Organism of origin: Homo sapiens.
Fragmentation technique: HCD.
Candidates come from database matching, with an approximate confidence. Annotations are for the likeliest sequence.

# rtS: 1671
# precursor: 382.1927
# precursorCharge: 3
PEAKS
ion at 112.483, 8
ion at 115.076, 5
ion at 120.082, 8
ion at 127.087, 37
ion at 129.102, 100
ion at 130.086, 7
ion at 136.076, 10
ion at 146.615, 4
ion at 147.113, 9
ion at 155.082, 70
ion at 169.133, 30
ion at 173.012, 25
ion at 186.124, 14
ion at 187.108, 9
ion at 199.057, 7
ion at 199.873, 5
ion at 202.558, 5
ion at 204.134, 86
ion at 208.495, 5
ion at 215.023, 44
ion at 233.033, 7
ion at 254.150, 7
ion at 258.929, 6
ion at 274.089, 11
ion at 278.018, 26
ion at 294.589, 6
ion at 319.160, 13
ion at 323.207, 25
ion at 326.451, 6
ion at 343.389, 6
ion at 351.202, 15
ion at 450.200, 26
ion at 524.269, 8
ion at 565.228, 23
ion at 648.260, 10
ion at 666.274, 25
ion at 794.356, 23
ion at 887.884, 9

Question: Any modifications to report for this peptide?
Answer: No modifications to list.

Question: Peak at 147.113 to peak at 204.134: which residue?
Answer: That is a gap of 57.021, so it matches glycine (G) (residue mass 57.021).

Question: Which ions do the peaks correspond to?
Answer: {"y1-H2O": 129.102, "y2": 204.134, "b2": 155.082, "a2": 127.087, "y4": 450.200, "y6": 666.274, "a4": 323.207, "y5": 565.228, "b4": 351.202, "y2-H2O": 186.124, "y3": 319.160, "y6-H2O": 648.260, "y2-NH3": 187.108, "y1": 147.113, "GPV internal": 254.150, "y1-NH3": 130.086}

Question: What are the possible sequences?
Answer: PGPVKTDMDGK
Estimated probability: 0.99
Close rivals: -

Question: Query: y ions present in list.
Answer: y1, y2, y3, y4, y5 and y6.